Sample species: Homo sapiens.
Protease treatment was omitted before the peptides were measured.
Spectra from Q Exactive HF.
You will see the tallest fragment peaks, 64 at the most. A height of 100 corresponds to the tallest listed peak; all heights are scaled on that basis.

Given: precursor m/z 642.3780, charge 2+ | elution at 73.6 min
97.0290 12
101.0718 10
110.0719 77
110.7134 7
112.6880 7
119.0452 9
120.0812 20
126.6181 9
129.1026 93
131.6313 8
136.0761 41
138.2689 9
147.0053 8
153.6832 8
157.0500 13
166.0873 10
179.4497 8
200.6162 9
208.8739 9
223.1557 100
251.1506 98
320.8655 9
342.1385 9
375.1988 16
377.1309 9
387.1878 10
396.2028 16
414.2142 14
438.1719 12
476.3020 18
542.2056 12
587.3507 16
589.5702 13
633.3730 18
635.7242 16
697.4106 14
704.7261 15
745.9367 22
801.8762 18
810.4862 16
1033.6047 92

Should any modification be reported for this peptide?
No modifications to list.

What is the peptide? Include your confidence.
1) HLYALVLVNNK (99%)

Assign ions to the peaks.
immonium H = 110.0719; y1-H2O+ = 129.1026; immonium Y = 136.0761; a2+ = 223.1557; b2+ = 251.1506; y3+ = 375.1988; b3-H2O+ = 396.2028; b3+ = 414.2142; y5+ = 587.3507; precursor-H2O++ = 633.3730; b6+ = 697.4106; b7+ = 810.4862; y9+ = 1033.6047

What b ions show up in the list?
b2, b3, b6 and b7.

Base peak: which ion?
The ion a2+ accounts for m/z 223.1557: the first 2 residues (HL), charge 1+, minus CO.